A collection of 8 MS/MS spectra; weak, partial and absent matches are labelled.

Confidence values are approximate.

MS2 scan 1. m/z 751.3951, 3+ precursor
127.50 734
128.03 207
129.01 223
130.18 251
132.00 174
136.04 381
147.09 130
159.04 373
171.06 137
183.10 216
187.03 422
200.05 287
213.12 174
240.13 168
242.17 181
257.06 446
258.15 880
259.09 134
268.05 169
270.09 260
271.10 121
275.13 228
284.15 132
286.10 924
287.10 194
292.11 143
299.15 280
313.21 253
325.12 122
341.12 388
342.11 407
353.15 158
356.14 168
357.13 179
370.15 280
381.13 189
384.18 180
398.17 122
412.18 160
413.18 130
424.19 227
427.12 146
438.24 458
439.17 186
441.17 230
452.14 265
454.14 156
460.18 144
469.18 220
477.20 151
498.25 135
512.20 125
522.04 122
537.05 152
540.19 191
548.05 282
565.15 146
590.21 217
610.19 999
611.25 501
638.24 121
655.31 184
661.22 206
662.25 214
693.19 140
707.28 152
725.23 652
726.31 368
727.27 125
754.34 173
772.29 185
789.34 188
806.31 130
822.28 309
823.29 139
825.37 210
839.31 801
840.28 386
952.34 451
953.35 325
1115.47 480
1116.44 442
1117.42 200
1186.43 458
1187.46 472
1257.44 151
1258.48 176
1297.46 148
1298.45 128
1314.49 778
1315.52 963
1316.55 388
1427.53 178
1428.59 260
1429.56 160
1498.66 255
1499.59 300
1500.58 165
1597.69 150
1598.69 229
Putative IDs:
* VWAQGIVAIGAAYLNN[Deamidated]GDYKK: probable, 85%
Calculated mass: 2251.1637 Da
Bonds covered: 17 of 20
Fragment ions: 610.19 [y5]; 286.10 [b2]; 258.15 [a2]; 839.31 [y7]; 1314.49 [y12]; 725.23 [y6]; 611.25 [y5 13C]; 1115.47 [y9]; 438.24 [y3]; 1186.43 [y10]; 952.34 [y8]; 257.06 [y2-H2O]; 840.28 [y7 13C]; 136.04 [imm. Y]; 159.04 [imm. W]; 726.31 [y6 13C]; 953.35 [y8 13C]; 822.28 [b16^2 or y7-NH3]; 1498.66 [y14]; 275.13 [y2]; 129.01 [y1-H2O]; 590.21 [y17^3]; 825.37 [b8]; 439.17 [y3 13C]; 655.31 [b6]; 357.13 [b3]; 1427.53 [y13]; 754.34 [b7]; 268.05 [b2-H2O]; 707.28 [b14^2 or y6-H2O]; 1257.44 [y11]; 1597.69 [y15]; 1297.46 [y12-NH3]; 498.25 [b10^2]; 147.09 [y1]; 1298.45 [y12-NH3 13C]; 638.24 [b6-NH3]

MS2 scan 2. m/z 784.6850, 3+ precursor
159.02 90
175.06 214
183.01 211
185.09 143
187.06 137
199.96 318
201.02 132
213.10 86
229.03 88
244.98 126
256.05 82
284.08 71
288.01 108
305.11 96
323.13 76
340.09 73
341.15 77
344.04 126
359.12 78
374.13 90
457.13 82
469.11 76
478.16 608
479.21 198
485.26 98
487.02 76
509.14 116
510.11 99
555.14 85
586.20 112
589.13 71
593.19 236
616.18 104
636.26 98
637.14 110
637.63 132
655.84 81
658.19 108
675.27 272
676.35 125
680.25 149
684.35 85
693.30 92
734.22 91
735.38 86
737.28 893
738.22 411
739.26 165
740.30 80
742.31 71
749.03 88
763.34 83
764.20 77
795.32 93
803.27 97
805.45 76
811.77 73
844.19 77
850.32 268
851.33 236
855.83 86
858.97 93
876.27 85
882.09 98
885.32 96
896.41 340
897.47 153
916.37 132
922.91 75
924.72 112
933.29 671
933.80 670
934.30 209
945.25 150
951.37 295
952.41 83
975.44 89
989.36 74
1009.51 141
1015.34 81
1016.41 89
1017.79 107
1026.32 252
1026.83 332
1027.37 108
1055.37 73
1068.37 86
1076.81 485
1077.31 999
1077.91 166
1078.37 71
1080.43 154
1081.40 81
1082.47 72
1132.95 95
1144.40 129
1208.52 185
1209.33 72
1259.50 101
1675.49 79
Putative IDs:
* AQTGEPFEFDQETLGSDGVFR with a sodium ion in place of a proton (+21.982 Da); the site is not settled: probable, 90%
Fragment ions: 1077.31 [y19^2]; 737.28 [y7]; 933.29 [y16^2]; 478.16 [y4]; 738.22 [y7 13C]; 1026.83 [y18^2]; 199.96 [b2]; 951.37 [y9]; 850.32 [y8]; 593.19 [y5]; 175.06 [y1]; 183.01 [b2-NH3]; 479.21 [y4 13C]; 1208.52 [y11]; 1080.43 [y10]; 680.25 [y6]; 1144.40 [b10]; 637.14 [b11^2]; 885.32 [y15^2]; 952.41 [y9 13C]; 1081.40 [y10 13C]; 469.11 [b5-H2O]; 487.02 [b5]; 340.09 [b4-H2O]; 811.77 [y14^2]; 1209.33 [y11 13C]; 284.08 [b3-NH3]

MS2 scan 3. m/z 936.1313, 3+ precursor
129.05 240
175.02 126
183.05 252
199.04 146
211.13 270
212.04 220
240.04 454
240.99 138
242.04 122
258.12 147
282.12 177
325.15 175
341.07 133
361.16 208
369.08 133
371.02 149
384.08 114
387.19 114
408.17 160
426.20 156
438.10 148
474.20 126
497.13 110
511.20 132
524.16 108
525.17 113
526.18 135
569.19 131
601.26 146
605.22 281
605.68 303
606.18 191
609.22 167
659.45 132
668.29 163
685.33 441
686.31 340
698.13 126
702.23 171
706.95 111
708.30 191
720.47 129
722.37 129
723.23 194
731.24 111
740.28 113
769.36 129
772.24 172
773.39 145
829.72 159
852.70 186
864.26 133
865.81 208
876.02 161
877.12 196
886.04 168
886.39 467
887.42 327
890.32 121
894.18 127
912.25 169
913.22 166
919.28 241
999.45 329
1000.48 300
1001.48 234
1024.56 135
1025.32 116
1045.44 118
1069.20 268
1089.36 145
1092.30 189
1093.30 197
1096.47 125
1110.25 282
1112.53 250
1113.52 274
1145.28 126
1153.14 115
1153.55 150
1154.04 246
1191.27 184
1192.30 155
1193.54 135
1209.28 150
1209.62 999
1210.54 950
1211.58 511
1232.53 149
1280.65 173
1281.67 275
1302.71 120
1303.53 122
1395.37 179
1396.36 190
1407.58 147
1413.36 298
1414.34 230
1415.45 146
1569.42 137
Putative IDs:
* EQEDPTGDSEVFGIAPLLNSPNITIK plus a sodium ion in place of a proton (+21.982 Da), site not determined: probable, 90%
Fragment ions: 1209.62 [y11]; 886.39 [y8]; 240.04 [b2-H2O]; 685.33 [y6]; 999.45 [y9]; 887.42 [y8 13C]; 1413.36 [b13]; 1110.25 [b10]; 605.22 [y11^2 or b11^2]; 1112.53 [y10]; 1414.34 [b13 13C]; 361.16 [y3]; 1093.30 [b10-NH3 or y21^2]; 1092.30 [b10-H2O]; 1280.65 [y12]; 772.24 [y7]; 668.29 [y6-NH3]; 1209.28 [b11]; 369.08 [b3-H2O]; 894.18 [b8]; 698.13 [b13-H2O^2]; 474.20 [y4]; 524.16 [b4]

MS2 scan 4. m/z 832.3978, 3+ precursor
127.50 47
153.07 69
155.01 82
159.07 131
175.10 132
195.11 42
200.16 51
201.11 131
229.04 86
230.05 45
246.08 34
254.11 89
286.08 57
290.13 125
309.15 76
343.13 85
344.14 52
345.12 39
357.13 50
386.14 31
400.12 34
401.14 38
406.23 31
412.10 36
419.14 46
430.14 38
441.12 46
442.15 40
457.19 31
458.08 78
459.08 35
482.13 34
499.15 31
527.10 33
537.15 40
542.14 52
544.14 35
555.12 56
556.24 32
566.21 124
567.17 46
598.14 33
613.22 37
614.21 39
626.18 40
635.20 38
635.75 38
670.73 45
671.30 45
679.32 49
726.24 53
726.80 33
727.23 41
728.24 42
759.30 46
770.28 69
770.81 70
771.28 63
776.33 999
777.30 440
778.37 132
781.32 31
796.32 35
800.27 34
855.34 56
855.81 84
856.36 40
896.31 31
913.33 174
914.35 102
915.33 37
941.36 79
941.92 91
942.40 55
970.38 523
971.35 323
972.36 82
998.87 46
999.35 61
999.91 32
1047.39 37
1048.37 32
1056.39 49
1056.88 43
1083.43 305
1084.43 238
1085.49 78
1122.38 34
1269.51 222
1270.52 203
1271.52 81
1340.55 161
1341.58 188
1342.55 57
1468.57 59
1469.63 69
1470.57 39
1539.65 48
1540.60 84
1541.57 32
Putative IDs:
* VGPMNN[Deamidated]GDGLAQAWLGHPIFEDR: probable, 85%
Calculated mass: 2494.1699 Da
Bonds covered: 17 of 22
Fragment ions: 776.33 [y6]; 970.38 [y8]; 777.30 [y6 13C]; 971.35 [y8 13C]; 1083.43 [y9]; 1084.43 [y9 13C]; 1269.51 [y10]; 1270.52 [y10 13C]; 913.33 [y7]; 1340.55 [y11]; 175.10 [y1]; 159.07 [imm. W]; 290.13 [y2]; 566.21 [y4]; 914.35 [y7 13C]; 941.92 [y17^2]; 254.11 [b3]; 855.81 [y15^2]; 770.28 [y13^2]; 1468.57 [y12]; 357.13 [a4]; 679.32 [y5]; 1539.65 [y13]; 419.14 [y3]; 998.87 [y18^2]; 567.17 [y4 13C]; 759.30 [y6-NH3]; 670.73 [y11^2]; 614.21 [b6]; 401.14 [y3-H2O]; 482.13 [b5-NH3]; 499.15 [b5]; 896.31 [y7-NH3]; 457.19 [y7^2]

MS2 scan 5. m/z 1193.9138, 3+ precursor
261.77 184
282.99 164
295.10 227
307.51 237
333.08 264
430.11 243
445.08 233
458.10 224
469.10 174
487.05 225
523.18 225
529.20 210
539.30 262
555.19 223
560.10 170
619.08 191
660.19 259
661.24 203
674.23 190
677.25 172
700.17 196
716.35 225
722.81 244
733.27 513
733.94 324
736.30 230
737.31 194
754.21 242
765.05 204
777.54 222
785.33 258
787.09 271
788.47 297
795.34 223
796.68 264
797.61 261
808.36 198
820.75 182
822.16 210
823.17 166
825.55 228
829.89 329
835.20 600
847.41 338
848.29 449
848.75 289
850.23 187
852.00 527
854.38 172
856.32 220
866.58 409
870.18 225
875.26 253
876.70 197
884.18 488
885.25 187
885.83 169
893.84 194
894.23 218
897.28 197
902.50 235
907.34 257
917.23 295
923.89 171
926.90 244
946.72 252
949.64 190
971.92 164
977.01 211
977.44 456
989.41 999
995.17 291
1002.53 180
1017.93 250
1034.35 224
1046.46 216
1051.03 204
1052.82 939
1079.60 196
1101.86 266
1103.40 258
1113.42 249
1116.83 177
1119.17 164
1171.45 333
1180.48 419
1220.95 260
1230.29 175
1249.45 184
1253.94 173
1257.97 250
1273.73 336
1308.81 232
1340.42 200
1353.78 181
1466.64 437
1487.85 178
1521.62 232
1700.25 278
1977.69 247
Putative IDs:
* FNATSDITGVTNPGLDPLADN[Deamidated]GGPTQTHALQNVSR: unlikely, 20%
* FNATSDITGVTNPGLDPLADNGGPTQTHALQN[Deamidated]VSR: unlikely, 15%
* FNATSDITGVTNPGLDPLADNGGPTQ[Deamidated]THALQNVSR: unlikely, 10%
* FNATSDITGVTNPGLDPLADNGGPTQTHALQ[Deamidated]NVSR: unlikely, 5%
The fragments leave the site open.
Fragment ions (top candidate): 989.41 [y19^2 or b10-NH3]; 733.27 [y14^2]; 884.18 [y17^2]; 848.29 [y16^2]; 1180.48 [y23^2]; 333.08 [b3]; 1103.40 [y21^2]; 716.35 [y6]; 1046.46 [y20^2]; 850.23 [b8]

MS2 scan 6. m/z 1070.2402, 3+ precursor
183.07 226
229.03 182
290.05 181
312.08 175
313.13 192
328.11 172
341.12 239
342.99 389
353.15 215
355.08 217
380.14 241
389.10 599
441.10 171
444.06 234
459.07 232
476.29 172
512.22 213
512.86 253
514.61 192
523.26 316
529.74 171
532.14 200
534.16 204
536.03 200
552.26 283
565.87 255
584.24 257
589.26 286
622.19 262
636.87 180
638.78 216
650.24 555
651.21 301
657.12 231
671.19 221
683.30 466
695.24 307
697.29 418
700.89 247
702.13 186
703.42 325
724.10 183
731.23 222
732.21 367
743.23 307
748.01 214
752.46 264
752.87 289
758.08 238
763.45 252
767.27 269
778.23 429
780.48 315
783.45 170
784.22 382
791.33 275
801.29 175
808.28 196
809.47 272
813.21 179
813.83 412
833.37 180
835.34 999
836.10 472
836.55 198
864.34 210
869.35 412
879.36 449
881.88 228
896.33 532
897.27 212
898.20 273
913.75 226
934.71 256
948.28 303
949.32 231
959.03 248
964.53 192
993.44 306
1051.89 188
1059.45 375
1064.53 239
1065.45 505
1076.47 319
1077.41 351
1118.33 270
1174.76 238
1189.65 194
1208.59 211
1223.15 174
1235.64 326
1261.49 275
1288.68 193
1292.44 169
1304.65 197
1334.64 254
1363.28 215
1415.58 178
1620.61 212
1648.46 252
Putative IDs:
* LAQLQDNLPAIVGLIDTENLQIGQNFVDR with an M+1 precursor: confident, 98%
Calculated mass: 3206.6935 Da
Bonds covered: 16 of 28
Fragment ions: 835.34 [y7]; 389.10 [y3]; 650.24 [y5]; 896.33 [b8]; 879.36 [b17-H2O^2 or b8-NH3]; 778.23 [y6]; 1059.45 [y9-NH3]; 1076.47 [y9]; 780.48 [b15^2]; 993.44 [b9]; 948.28 [y8]; 651.21 [y5 13C]; 767.27 [y13^2]; 1064.53 [b10]; 949.32 [y8 13C]; 881.88 [y15^2]; 897.27 [b8 13C]; 1189.65 [y10]; 313.13 [b3]; 724.10 [b14^2]; 290.05 [y2]; 1415.58 [y12-NH3]; 783.45 [b7]

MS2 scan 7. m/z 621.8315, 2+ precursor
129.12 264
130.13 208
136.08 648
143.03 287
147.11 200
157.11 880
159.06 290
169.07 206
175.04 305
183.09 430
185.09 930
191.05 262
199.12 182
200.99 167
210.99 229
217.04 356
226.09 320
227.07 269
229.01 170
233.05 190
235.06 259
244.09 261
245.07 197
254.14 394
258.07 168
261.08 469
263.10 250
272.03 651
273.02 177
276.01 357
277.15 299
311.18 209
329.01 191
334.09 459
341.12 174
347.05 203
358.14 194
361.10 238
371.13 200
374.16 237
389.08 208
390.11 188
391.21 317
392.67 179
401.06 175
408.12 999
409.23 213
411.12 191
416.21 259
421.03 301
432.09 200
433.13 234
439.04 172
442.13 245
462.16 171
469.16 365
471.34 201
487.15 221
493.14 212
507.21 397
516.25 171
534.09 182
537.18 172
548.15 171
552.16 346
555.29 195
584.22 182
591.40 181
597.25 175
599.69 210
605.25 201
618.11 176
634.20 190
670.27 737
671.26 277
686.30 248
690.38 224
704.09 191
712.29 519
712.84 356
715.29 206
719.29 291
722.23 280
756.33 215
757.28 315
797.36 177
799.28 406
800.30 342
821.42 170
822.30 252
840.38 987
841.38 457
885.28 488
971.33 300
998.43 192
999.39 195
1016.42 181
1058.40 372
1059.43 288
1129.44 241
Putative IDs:
* IASMGIYVFNK: confident, 99%
Calculated mass: 1241.6478 Da
Bonds covered: 9 of 10
Cleavage: one end was not made by the enzyme
Fragment ions: 408.12 [y3]; 840.38 [y7]; 185.09 [b2]; 157.11 [a2]; 670.27 [y5]; 272.03 [b3]; 136.08 [imm. Y]; 261.08 [y2]; 841.38 [y7 13C]; 507.21 [y4]; 254.14 [b3-H2O]; 1058.40 [y9]; 971.33 [y8]; 1059.43 [y9 13C]; 671.26 [y5 13C]; 244.09 [a3 or y2-NH3]; 442.13 [b5-H2O]; 1129.44 [y10]; 409.23 [y3 13C]; 147.11 [y1]; 555.29 [b6-H2O]

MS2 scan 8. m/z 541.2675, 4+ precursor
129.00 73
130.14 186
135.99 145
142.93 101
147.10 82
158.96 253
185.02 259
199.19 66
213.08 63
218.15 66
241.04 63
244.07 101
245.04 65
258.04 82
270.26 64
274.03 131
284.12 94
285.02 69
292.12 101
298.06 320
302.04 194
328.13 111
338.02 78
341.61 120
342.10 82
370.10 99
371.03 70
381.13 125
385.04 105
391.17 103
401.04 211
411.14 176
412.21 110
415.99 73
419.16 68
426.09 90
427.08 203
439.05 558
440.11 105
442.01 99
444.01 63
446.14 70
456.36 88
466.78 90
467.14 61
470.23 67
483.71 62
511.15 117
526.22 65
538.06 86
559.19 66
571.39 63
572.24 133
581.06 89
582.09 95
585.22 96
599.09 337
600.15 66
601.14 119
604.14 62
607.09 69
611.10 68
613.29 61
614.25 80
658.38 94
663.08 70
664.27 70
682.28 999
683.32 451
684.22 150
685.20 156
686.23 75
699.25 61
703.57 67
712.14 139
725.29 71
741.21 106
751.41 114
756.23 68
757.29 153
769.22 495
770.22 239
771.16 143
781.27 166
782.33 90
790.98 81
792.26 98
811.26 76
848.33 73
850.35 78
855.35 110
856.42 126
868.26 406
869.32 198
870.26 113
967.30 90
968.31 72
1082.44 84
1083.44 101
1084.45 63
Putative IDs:
* C[Carbamidomethyl]HEN[Deamidated]GIGVIVDWVPGHFPK: probable, 95%
Calculated mass: 2161.0415 Da
Bonds covered: 14 of 18
Fragment ions: 682.28 [y6]; 769.22 [b7]; 683.32 [y6 13C]; 868.26 [b8]; 599.09 [b5]; 298.06 [b2]; 158.96 [imm. W]; 770.22 [b7 13C]; 427.08 [b3]; 869.32 [b8 13C]; 781.27 [y7]; 712.14 [b6]; 341.61 [y6^2]; 511.15 [y4-NH3]; 741.21 [a7 or b13^2]; 385.04 [b7^2]; 391.17 [y3]; 244.07 [y2]; 585.22 [y5]; 582.09 [b5-NH3]; 967.30 [y8]; 581.06 [b5-H2O]; 1082.44 [y9]; 147.10 [y1]; 850.35 [b8-H2O]; 129.00 [y1-H2O]; 664.27 [y6-H2O]; 600.15 [b5 13C]

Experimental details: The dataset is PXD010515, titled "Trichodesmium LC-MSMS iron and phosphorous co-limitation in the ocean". Species sampled: Trichodesmium erythraeum IMS101. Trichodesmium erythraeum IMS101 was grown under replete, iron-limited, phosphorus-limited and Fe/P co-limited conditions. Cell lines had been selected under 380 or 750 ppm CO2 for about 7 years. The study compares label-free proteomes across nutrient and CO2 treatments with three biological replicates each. The sample: strain: IMS101. Enzymatic digestion was performed using trypsin. The measurements were made on Orbitrap Fusion. Fragment masses are of low resolution, good to about 0.5 m/z.